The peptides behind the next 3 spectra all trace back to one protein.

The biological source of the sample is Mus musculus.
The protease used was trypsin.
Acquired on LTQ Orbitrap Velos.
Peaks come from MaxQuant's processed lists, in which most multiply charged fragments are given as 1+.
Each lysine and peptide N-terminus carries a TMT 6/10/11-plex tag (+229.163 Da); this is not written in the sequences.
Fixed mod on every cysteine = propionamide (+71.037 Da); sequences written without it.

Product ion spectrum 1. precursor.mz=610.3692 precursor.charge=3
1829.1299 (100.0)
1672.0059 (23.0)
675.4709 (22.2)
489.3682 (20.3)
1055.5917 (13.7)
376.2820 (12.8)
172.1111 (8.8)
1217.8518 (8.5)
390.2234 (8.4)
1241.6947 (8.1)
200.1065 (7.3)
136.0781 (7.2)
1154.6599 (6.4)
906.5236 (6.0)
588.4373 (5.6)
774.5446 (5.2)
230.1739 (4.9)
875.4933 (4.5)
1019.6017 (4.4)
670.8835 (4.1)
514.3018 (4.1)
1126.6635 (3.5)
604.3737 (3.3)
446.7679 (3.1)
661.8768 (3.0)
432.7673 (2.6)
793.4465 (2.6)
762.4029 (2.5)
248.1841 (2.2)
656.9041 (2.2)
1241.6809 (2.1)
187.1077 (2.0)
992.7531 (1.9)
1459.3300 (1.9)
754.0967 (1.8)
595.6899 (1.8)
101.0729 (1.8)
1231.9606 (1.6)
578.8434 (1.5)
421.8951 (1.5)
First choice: TRYEIYVSVLK
Estimated probability: 99%
Peak assignments: 376.2820 (y1); 489.3682 (y2); 588.4373 (y3); 675.4709 (y4); 774.5446 (y5); 390.2234 (b4^2); 446.7679 (b5^2); 1055.5917 (b6); 1154.6599 (b7); 1241.6947 (b8); 670.8835 (b9^2); 875.4933 (b5-17); 661.8768 (b9-18^2); 1126.6635 (a7); 604.3737 (p-18^3); 1829.1299 (p); 136.0781 (immonium Y); 230.1739 (whole tag)

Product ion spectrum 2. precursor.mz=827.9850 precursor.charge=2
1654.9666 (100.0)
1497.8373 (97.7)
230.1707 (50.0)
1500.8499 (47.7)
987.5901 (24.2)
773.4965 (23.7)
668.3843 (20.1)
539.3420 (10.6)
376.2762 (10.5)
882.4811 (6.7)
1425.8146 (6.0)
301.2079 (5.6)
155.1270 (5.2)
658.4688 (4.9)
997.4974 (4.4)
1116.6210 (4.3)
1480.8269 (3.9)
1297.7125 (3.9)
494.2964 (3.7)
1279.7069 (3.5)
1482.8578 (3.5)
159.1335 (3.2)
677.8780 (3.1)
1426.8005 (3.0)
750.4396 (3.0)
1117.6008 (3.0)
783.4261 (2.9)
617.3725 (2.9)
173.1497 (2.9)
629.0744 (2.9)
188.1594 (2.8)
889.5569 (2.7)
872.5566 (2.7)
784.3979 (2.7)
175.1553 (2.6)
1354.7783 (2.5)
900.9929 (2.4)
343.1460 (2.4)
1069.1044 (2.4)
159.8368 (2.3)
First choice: AKDVDEYK
Estimated probability: 99%
Peak assignments: 376.2762 (y1); 539.3420 (y2); 668.3843 (y3); 882.4811 (y5); 997.4974 (y6); 1354.7783 (y7); 677.8780 (y7^2); 301.2079 (b1); 658.4688 (b2); 773.4965 (b3); 872.5566 (b4); 987.5901 (b5); 494.2964 (b5^2); 1116.6210 (b6); 1279.7069 (b7); 1654.9666 (p); 230.1707 (whole tag)

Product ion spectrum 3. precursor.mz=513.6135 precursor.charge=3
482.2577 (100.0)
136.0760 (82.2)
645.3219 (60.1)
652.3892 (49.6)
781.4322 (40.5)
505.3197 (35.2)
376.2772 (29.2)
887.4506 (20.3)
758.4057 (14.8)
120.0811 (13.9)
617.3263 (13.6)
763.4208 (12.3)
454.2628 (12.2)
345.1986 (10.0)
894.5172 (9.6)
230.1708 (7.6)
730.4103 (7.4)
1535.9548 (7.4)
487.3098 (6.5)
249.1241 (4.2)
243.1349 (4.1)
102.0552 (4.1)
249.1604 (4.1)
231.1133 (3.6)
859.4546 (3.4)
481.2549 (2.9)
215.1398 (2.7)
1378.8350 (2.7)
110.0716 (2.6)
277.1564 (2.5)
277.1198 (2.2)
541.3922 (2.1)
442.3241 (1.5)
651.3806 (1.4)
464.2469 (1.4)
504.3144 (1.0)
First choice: DHYLEFEK
Estimated probability: 99%
Peak assignments: 376.2772 (y1); 505.3197 (y2); 652.3892 (y3); 781.4322 (y4); 894.5172 (y5); 345.1986 (b1); 482.2577 (b2); 645.3219 (b3); 758.4057 (b4); 887.4506 (b5); 487.3098 (y2-18); 763.4208 (y4-18); 464.2469 (b2-18); 454.2628 (a2); 617.3263 (a3); 730.4103 (a4); 859.4546 (a5); 215.1398 (internal-LE-28); 243.1349 (internal-LE); 249.1241 (internal-EF-28); 249.1604 (internal-YL-28); 277.1198 (internal-EF); 277.1564 (internal-YL); 102.0552 (immonium E); 110.0716 (immonium H); 120.0811 (immonium F); 136.0760 (immonium Y); 230.1708 (whole tag)

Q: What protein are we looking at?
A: PH and SEC7 domain-containing protein 3 (Psd3, Q2PFD7).

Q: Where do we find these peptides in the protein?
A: AKDVDEYK (950-957), DHYLEFEK (960-967), TRYEIYVSVLK (968-978).

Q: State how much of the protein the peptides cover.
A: Of 1037 residues, they cover 27 (3%).